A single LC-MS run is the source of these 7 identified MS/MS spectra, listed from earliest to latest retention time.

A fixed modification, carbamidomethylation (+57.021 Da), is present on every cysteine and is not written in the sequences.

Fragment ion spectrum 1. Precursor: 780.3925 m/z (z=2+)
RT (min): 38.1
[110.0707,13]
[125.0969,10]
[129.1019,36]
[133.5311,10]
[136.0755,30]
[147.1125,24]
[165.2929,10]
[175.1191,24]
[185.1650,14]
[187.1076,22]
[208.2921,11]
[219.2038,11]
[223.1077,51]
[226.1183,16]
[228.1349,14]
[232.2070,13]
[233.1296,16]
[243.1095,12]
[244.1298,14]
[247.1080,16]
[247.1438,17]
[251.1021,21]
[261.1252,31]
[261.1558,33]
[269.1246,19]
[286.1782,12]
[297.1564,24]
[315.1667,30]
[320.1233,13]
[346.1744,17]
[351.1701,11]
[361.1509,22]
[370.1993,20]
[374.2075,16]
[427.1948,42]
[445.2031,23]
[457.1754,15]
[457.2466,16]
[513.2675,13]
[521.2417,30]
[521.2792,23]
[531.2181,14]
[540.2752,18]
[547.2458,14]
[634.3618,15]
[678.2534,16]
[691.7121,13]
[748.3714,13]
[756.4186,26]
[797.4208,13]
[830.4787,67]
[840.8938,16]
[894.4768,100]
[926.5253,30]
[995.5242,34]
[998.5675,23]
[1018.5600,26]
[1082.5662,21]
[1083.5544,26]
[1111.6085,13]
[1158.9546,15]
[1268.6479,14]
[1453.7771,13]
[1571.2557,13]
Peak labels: 894.4768 [y7+]; 830.4787 [y7-CH4SO+]; 129.1019 [y1-H2O+]; 995.5242 [y8+]; 261.1558 [y2+]; 521.2417 [PYIM[Oxidation] internal]; 136.0755 [imm Y]; 315.1667 [b4+]; 1018.5600 [y9-CH4SO+]; 297.1564 [b4-H2O+]; 147.1125 [y1+]; 521.2792 [y4+]; 1082.5662 [y9+]; 374.2075 [PYI internal]; 634.3618 [y5+]; 547.2458 [b6-H2O+]; 1268.6479 [y11-CH4SO+]; 244.1298 [y2-NH3+]; 228.1349 [b3+]; 748.3714 [PYIM[Oxidation]IN internal]; 797.4208 [y6+]
Suggested sequence: AGVSYSTPYIM[Oxidation]INK
Certainty: firm
Molecular formula: C70H110N16O22S
Cleavages seen: 10 of 13
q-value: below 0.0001
Observed mass: 1558.770 Da

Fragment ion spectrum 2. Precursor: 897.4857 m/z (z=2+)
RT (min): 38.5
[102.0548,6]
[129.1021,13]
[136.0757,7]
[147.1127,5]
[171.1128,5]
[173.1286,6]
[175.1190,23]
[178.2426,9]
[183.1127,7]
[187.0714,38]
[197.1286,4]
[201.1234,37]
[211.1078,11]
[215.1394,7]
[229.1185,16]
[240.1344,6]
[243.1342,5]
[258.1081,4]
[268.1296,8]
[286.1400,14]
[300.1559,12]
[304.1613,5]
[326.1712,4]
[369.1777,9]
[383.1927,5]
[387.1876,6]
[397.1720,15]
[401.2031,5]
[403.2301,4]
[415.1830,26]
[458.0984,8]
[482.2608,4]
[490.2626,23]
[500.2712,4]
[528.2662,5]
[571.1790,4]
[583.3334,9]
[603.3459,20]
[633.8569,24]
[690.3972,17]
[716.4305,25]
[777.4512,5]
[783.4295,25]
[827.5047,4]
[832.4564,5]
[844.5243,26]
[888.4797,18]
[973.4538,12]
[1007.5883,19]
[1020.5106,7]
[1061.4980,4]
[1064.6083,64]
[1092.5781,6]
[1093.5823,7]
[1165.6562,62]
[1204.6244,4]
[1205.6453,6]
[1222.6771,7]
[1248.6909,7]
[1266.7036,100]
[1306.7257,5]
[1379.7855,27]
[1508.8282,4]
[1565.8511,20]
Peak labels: 1266.7036 [y11+]; 1064.6083 [y9+]; 1165.6562 [y10+]; 187.0714 [GE internal]; 201.1234 [a2+]; 1379.7855 [y12+]; 415.1830 [b4+]; 844.5243 [y7+]; 716.4305 [y6+]; 783.4295 [y14++]; 633.8569 [y11++]; 490.2626 [y4+]; 175.1190 [y1+]; 603.3459 [y5+]; 1565.8511 [y14+]; 1007.5883 [y8+]; 888.4797 [parent-H2O++]; 690.3972 [y12++]; 229.1185 [b2+]; 397.1720 [b4-H2O+]; 286.1400 [b3+]; 300.1559 [GEI internal]; 211.1078 [b2-H2O+]; 583.3334 [y10++]; 268.1296 [b3-H2O+]; 1248.6909 [y11-H2O+]; 215.1394 [IT internal]; 136.0757 [imm Y]; 387.1876 [a4+]; 102.0548 [a1+]; 528.2662 [b5+]; 401.2031 [GEIT internal]; 304.1613 [y2+]; 243.1342 [EI internal]; 500.2712 [a5+]; 403.2301 [y3+]; 197.1286 [IT-H2O internal]; 827.5047 [y7-NH3+]; 1508.8282 [y13+]
Suggested sequence: EVGEITTGYKLISVER
Certainty: firm
Molecular formula: C79H132N20O27
Cleavages seen: 14 of 15
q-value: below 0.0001
Organism: Prevotella intermedia
Observed mass: 1792.957 Da

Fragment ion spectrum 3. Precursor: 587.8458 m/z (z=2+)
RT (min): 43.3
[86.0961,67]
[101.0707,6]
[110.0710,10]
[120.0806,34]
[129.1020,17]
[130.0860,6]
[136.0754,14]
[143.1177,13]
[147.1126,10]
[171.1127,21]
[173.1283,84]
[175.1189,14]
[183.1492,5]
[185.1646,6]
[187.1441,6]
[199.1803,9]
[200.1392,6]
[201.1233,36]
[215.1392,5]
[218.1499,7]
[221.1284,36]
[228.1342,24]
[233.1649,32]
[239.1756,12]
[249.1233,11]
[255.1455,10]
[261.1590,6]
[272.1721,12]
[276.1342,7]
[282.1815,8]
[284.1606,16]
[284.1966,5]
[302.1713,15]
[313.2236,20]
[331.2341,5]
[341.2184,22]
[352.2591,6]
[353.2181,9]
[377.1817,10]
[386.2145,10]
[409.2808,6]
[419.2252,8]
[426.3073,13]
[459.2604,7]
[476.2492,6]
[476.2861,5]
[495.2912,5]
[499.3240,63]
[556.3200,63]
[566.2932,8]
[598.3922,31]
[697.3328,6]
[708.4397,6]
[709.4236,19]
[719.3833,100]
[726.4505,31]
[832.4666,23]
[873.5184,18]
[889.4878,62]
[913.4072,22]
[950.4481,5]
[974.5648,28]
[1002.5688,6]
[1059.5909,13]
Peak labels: 173.1283 [a2+]; 86.0961 [imm L/I]; 499.3240 [y5+]; 201.1233 [b2+]; 120.0806 [imm F]; 726.4505 [y7+]; 598.3922 [y6+]; 974.5648 [y9+]; 313.2236 [y3-H2O+]; 709.4236 [y7-NH3+]; 873.5184 [y8+]; 129.1020 [y1-H2O+]; 284.1606 [b3-H2O+]; 302.1713 [b3+]; 147.1126 [y1+]; 377.1817 [TFQ internal]; 353.2181 [PALA internal]; 282.1815 [PAL internal]; 218.1499 [y2+]; 101.0707 [imm Q]; 476.2492 [TFQV internal]; 200.1392 [y2-H2O+]; 130.0860 [y1-NH3+]; 331.2341 [y3+]
Suggested sequence: SITFQVPALAK
Certainty: firm
Molecular formula: C55H91N13O15
Cleavages seen: 8 of 10
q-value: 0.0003
Observed mass: 1173.677 Da
Further peaks fit a co-eluting peptide: LGLGLYGINPR [z=2] - 171.1127 [b2+]; 175.1189 [y1+]; 272.1721 [y2+]; 284.1966 [b3+]; 341.2184 [b4+]; 386.2145 [y3+]; 556.3200 [y5+]; 719.3833 [y6+]; 832.4666 [y7+]; 889.4878 [y8+]; 1002.5688 [y9+]; 1059.5909 [y10+]

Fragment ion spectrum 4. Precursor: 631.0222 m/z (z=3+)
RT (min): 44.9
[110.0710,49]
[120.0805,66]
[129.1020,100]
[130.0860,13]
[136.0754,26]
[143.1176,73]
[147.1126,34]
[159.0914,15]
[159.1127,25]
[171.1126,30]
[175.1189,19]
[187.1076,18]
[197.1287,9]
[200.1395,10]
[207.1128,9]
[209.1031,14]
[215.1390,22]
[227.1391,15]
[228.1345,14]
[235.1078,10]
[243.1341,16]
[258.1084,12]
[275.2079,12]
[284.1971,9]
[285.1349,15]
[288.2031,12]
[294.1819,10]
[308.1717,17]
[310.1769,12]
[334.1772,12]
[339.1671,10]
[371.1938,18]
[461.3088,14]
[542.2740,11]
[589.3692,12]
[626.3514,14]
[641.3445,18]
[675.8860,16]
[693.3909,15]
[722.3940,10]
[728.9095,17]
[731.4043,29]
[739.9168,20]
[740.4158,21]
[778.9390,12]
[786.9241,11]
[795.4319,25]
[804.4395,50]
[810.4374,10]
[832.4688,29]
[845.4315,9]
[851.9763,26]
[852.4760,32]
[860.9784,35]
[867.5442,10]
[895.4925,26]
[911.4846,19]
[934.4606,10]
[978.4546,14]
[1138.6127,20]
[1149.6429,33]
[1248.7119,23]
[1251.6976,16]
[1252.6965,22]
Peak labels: 129.1020 [y1-H2O+]; 143.1176 [a2+]; 804.4395 [y13++]; 860.9784 [y14++]; 147.1126 [y1+]; 852.4760 [y14-H2O++ M+1]; 171.1126 [b2+]; 731.4043 [y12-NH3++]; 136.0754 [imm Y]; 851.9763 [y14-H2O++]; 795.4319 [y13-H2O++]; 1252.6965 [y10+ M+1]; 740.4158 [y12++ M+1]; 739.9168 [y12++]; 1138.6127 [y9+]; 911.4846 [y7+]; 371.1938 [IEQ internal]; 1251.6976 [y10+]; 675.8860 [y11++]; 626.3514 [y10++]; 130.0860 [y1-NH3+]; 310.1769 [y2+]; 810.4374 [y6+]; 284.1971 [b3+]
Suggested sequence: GIIEQVLNLTKDEKYK
Certainty: firm
Molecular formula: C85H143N21O27
Cleavages seen: 10 of 15
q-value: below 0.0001
Observed mass: 1890.045 Da

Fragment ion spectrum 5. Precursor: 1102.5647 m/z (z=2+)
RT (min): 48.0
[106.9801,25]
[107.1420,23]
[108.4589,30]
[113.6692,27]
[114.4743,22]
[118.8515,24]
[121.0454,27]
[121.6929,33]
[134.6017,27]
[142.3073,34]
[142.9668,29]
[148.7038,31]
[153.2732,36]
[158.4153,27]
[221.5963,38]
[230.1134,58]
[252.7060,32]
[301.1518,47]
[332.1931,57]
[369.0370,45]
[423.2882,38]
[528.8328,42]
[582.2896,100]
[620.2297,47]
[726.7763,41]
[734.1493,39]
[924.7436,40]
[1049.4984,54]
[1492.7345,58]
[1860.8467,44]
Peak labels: 582.2896 [b6-NH3+]; 1492.7345 [y14+]; 230.1134 [b2+]; 332.1931 [y3+]; 1049.4984 [y9+]; 301.1518 [b3+]
Suggested sequence: QTAINAIGTALTIEDCTVNAK
Certainty: good
Molecular formula: C92H158N26O34S
Cleavages seen: 5 of 20
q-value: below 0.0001
Observed mass: 2203.115 Da

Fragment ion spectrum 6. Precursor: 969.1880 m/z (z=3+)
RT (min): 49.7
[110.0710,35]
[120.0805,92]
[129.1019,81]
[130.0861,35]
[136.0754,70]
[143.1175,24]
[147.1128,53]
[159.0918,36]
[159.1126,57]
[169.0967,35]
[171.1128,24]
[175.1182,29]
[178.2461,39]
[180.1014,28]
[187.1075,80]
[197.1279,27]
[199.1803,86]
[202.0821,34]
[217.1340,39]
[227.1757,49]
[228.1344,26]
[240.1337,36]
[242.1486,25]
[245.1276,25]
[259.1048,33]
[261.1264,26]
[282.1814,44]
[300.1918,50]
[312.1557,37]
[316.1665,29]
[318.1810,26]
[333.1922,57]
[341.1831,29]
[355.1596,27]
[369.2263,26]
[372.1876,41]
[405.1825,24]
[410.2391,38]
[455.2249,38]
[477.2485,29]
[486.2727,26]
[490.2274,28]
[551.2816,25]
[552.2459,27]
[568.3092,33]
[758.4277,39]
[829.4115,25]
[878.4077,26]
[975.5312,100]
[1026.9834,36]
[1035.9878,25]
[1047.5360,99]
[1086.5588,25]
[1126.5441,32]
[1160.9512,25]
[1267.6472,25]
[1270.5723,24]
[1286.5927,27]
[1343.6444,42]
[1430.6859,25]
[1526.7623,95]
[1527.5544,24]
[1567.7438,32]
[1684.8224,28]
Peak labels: 975.5312 [y9+]; 1047.5360 [y19++]; 1526.7623 [y13+]; 120.0805 [imm F]; 199.1803 [a2+]; 129.1019 [y1-H2O+]; 136.0754 [imm Y]; 147.1128 [y1+]; 227.1757 [b2+]; 282.1814 [IPA internal]; 372.1876 [INSG internal]; 410.2391 [b4-H2O+]; 130.0861 [y1-NH3+]; 259.1048 [NSG internal]; 568.3092 [PALQGT internal]; 490.2274 [y5+]; 1684.8224 [y15+]; 552.2459 [PYYQ internal]; 1086.5588 [y10-NH3+]
Suggested sequence: IINSGLTIPALQGTPYYQPFKLNGGDK
Certainty: good
Molecular formula: C134H209N33O39
Cleavages seen: 7 of 26
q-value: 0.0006
Observed mass: 2904.542 Da

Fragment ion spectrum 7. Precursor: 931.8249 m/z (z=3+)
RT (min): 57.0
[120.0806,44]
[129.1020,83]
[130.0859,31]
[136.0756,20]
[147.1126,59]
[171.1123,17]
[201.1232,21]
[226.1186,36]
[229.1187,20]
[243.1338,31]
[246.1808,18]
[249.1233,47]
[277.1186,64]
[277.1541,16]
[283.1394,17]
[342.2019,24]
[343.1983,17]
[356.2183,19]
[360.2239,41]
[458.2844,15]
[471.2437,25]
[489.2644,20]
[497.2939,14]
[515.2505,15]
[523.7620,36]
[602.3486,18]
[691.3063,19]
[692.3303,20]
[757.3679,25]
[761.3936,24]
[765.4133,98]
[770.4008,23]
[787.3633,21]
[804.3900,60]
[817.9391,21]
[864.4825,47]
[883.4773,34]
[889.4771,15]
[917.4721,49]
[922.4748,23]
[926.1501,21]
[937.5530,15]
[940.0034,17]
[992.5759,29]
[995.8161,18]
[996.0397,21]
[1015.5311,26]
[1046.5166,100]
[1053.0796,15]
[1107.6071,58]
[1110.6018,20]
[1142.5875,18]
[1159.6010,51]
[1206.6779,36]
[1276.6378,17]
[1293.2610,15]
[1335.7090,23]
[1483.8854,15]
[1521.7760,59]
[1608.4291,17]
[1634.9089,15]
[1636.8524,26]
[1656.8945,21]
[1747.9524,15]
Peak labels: 1046.5166 [b9+]; 765.4133 [y6+]; 129.1020 [y1-H2O+]; 277.1186 [b2+]; 804.3900 [b7+]; 1521.7760 [y13+]; 147.1126 [y1+]; 1107.6071 [y9+]; 1159.6010 [b10+]; 917.4721 [b8+]; 864.4825 [y7+]; 249.1233 [a2+]; 120.0806 [imm F]; 360.2239 [y3+]; 523.7620 [b9++]; 1206.6779 [y10+]; 243.1338 [IE internal]; 130.0859 [y1-NH3+]; 992.5759 [y8+]; 471.2437 [DLIE internal]; 761.3936 [y13++]; 342.2019 [DLI internal]; 1335.7090 [y11+]; 817.9391 [y14++]; 926.1501 [parent-NH3+++]; 201.1232 [DL-CO internal]; 787.3633 [b7-NH3+]; 229.1187 [DL internal]; 489.2644 [y4+]; 136.0756 [imm Y]; 356.2183 [LIE internal]; 691.3063 [b6+]; 246.1808 [y2+]; 602.3486 [y5+]; 171.1123 [IG internal]; 343.1983 [y3-NH3+]; 277.1541 [YL internal]; 889.4771 [a8+]; 1747.9524 [y15+]; 515.2505 [b9-NH3++]
Suggested sequence: FEGNKDLIEIIGEEVDKVYLENVK
Certainty: firm
Molecular formula: C126H201N29O42
Cleavages seen: 18 of 23
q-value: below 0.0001
Observed mass: 2792.453 Da

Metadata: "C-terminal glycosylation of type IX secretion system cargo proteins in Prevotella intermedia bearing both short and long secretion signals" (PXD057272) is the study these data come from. Taxon: Prevotella intermedia ATCC 25611 = DSM 20706. The study characterises C-terminal glycosylation and signal cleavage of type IX secretion system cargo proteins in Prevotella intermedia, which carry short or long C-terminal signal domains. Membrane and outer membrane vesicle fractions were partially deglycosylated, separated by SDS-PAGE into gel segments and analysed by LC-MS/MS; culture fluid proteins below 10 kDa were analysed to locate cleavage sites. Recorded for this sample: strain: ATCC 25611; medium: brain-heart infusion and tryptic soy broth with hemin, vitamin K and cysteine; time: 24 h growth. The proteins had been digested by trypsin. MS used: Orbitrap Fusion Lumos.